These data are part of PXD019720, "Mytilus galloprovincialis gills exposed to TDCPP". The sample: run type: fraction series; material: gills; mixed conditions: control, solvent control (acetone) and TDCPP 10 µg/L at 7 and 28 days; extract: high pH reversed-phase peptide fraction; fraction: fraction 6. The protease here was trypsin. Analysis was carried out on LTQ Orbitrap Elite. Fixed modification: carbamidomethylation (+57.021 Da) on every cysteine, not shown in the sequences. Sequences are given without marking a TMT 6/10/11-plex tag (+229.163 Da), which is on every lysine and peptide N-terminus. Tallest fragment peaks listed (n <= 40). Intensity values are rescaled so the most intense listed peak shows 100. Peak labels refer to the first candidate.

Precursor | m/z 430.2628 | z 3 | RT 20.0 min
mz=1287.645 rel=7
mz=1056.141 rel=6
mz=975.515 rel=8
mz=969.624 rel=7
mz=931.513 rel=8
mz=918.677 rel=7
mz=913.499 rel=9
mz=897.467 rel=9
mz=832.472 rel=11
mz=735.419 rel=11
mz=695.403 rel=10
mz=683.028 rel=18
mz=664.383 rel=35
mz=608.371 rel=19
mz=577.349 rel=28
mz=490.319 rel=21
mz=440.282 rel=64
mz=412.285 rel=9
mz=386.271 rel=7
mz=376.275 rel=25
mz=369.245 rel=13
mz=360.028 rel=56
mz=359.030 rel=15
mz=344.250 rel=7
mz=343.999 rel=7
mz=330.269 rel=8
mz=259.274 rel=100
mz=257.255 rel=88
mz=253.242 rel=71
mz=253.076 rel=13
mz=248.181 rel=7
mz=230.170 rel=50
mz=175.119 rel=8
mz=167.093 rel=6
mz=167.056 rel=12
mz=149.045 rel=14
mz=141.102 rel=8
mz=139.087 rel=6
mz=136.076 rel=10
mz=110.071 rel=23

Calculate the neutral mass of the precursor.
A neutral mass of 1287.767 Da follows from (m/z − 1.00728) × 3.

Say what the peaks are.
* 230.170 = cleaved tag
* 376.275 = y_1
* 386.271 = b_1
* 440.282 = b_2-NH3
* 490.319 = y_2
* 577.349 = y_3
* 608.371 = b_4-NH3
* 664.383 = y_4
* 695.403 = b_5-NH3
* 735.419 = y_5
* 832.472 = y_6
* 913.499 = b_7

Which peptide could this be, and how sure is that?
RAPASSNK
Conf.: confident

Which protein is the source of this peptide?
PERQ amino acid-rich with GYF domain-containing protein (MGAL_10B014791, A0A8B6E2A2), residues 1054 to 1061.

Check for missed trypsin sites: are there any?
Yes: after R1 (1 in all).